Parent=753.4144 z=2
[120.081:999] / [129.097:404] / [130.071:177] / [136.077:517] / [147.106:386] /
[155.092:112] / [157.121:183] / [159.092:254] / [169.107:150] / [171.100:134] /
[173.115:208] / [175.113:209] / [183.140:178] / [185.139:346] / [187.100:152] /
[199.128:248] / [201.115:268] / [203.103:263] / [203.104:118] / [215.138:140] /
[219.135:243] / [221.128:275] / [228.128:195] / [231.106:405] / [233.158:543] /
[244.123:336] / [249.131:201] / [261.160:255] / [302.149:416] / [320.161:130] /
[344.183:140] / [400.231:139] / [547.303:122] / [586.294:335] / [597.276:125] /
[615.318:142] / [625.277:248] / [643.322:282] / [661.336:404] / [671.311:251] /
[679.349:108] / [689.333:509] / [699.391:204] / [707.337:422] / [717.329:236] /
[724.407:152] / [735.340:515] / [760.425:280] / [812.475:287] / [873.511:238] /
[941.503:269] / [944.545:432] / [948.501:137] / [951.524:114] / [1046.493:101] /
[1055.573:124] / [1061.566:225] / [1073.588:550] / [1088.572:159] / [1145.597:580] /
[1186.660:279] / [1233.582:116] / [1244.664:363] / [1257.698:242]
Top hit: FTAIEALNVIESAK, tentative / FTALEALNVIESAK, tentative
Mass alone cannot separate the I and L versions.
Matched peaks (best match):
120.081	F immonium
221.128	a2
302.149	b3-H2O
320.161	b3
547.303	y5
615.318	b6-H2O
760.425	y7
873.511	y8
941.503	b9-H2O
944.545	y9
1055.573	b10-NH3
1073.588	y10
1186.660	y11
1257.698	y12

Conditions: The digesting enzyme was trypsin.